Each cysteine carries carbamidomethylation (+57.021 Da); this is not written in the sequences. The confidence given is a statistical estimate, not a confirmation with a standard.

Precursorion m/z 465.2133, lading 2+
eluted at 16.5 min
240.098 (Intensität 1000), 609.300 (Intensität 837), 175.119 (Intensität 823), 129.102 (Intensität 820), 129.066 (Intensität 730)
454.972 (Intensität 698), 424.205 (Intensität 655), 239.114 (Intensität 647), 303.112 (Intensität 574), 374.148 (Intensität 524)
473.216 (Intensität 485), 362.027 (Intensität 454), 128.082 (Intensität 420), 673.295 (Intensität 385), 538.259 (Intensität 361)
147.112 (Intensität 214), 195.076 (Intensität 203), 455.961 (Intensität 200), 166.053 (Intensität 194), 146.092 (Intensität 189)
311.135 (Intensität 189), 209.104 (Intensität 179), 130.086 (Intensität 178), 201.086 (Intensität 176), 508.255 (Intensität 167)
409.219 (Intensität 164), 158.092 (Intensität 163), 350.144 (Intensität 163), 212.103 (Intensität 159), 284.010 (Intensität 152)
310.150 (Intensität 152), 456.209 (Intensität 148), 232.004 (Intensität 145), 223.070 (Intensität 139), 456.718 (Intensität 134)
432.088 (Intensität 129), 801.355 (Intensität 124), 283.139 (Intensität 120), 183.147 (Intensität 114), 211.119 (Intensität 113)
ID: QQAEVAHM[+15.9949] (high, 90%); or QQAEVAH[+15.9949]M (very low, 5%)
Too few site-determining ions to place the modification firmly.
Mods: oxidation on M8 | Chemical formula: C37H60N12O14S | Monoisotopic mass: 928.4073 Da | Error: +5.1 ppm | Cleavages seen: 6 of 7 | Protein: Phakinin (BFSP2, Q13515) | Taxon: Homo sapiens | Specificity: one end was not made by the enzyme
Annotation, taking the likeliest candidate: 240.098 (b2-NH3), 609.300 (b6-H2O), 239.114 (b2-H2O), 303.112 (y2), 374.148 (y3), 473.216 (y4), 673.295 (y6), 538.259 (b5-H2O), 166.053 (y1), 311.135 (b3-NH3), 209.104 (internal-AH), 201.086 (internal-AE), 409.219 (y4-CH4SO), 310.150 (b3-H2O), 456.209 (precursor-H2O(2+)), 801.355 (y7)

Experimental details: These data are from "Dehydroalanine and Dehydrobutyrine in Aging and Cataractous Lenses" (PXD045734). The sample was taken from Homo sapiens. Experimental condition: material: lens fiber cells; extract: urea-insoluble fraction; lens region: outer nucleus. Proteins were proteolysed with trypsin. Instrument: Q Exactive, HCD.